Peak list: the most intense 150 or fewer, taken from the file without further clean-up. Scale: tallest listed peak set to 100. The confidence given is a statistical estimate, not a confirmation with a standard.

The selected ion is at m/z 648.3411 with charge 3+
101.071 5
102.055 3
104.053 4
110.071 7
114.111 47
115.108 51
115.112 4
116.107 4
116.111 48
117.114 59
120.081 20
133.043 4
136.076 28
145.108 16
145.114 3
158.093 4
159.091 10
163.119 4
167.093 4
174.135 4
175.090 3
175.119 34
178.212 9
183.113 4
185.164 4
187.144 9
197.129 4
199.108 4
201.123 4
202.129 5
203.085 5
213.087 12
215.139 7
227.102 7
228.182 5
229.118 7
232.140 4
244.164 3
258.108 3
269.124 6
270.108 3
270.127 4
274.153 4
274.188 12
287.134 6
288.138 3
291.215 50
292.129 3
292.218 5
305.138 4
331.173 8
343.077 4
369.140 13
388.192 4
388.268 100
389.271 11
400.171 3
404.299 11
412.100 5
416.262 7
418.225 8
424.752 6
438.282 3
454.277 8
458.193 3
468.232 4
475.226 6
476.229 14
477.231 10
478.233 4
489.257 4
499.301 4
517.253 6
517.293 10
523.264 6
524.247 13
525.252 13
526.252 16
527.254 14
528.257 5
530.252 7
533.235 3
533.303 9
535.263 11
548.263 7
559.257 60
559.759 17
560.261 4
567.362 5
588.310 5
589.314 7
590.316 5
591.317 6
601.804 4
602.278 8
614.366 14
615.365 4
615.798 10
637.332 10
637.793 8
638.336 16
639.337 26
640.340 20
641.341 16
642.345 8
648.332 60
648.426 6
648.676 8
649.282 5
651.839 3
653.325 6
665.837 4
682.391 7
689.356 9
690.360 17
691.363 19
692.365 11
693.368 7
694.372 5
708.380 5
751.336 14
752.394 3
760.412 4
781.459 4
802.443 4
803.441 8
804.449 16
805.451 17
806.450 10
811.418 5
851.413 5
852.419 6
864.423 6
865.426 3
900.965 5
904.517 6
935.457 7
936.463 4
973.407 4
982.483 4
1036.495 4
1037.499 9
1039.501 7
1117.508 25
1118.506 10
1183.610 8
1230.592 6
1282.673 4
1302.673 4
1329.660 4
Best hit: (itraq4)-GMNTLVGYDLVPEPK(itraq4) + a sodium ion in place of a proton (+21.982 Da) (site open) - 90%
Species: Mus musculus
Peak annotations: 291.215 = y1; 388.268 = y2; 614.366 = y4; 1183.610 = y9; 1282.673 = y10; 202.129 = b1; 548.263 = b4; 760.412 = b6; 1117.508 = b9; 1230.592 = b10; 1329.660 = b11; 274.188 = y1-NH3; 499.301 = y3-H2O; 530.252 = b4-H2O; 174.135 = a1; 102.055 = Imm-E; 104.053 = Imm-M; 136.076 = Imm-Y; 145.108 = whole tag; 114.111 = reporter ion; 115.108 = reporter ion; 115.112 = reporter ion; 116.107 = reporter ion; 116.111 = reporter ion; 117.114 = reporter ion; 292.218 = y1 isotope; 389.271 = y2 isotope; 615.365 = y4 isotope; 1118.506 = b9 isotope

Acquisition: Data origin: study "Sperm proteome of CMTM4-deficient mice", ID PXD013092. The specimen is from Mus musculus. Conditions of this sample: material: sperm; itraq mix: Cmtm4 knockout and wild type. The sample was digested using trypsin. Analysis was carried out on Q Exactive.